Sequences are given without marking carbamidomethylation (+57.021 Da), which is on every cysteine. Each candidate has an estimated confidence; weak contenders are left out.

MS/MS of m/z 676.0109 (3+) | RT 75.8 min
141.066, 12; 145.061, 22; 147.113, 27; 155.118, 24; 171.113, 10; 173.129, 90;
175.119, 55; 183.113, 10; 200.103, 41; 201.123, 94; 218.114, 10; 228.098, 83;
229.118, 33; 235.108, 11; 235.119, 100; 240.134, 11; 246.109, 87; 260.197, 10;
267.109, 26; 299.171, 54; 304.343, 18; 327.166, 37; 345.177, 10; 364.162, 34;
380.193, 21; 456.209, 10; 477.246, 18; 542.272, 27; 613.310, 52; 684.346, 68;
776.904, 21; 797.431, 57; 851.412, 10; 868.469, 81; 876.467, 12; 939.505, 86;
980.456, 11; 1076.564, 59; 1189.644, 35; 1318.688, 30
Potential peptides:
  SGTVEPHELHAALAAFGYR: 99%
PTMs: none
Chemical formula: C91H136N26O27
Precursor mass error: +2.0 ppm
Bonds covered: 14 of 18
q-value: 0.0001
Fragment ions:
141.066, 12 (n/a); 145.061, 22 (b2); 147.113, 27 (n/a); 155.118, 24 (n/a); 171.113, 10 (n/a); 173.129, 90 (internal TV-28);
175.119, 55 (y1); 183.113, 10 (internal TV-18); 200.103, 41 (n/a); 201.123, 94 (internal TV); 218.114, 10 (a3); 228.098, 83 (b3-18);
229.118, 33 (internal VE); 235.108, 11 (n/a); 235.119, 100 (internal PH); 240.134, 11 (n/a); 246.109, 87 (b3); 260.197, 10 (n/a);
267.109, 26 (internal HE); 299.171, 54 (n/a); 304.343, 18 (n/a); 327.166, 37 (b4-18); 345.177, 10 (b4); 364.162, 34 (internal EPH);
380.193, 21 (internal HEL); 456.209, 10 (b5-18); 477.246, 18 (internal PHEL); 542.272, 27 (y4); 613.310, 52 (y5); 684.346, 68 (y6);
776.904, 21 (y14^2+); 797.431, 57 (y7); 851.412, 10 (n/a); 868.469, 81 (y8); 876.467, 12 (n/a); 939.505, 86 (y9);
980.456, 11 (n/a); 1076.564, 59 (y10); 1189.644, 35 (y11); 1318.688, 30 (y12)

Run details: The protease here was trypsin. Mass spectrometer: Q Exactive.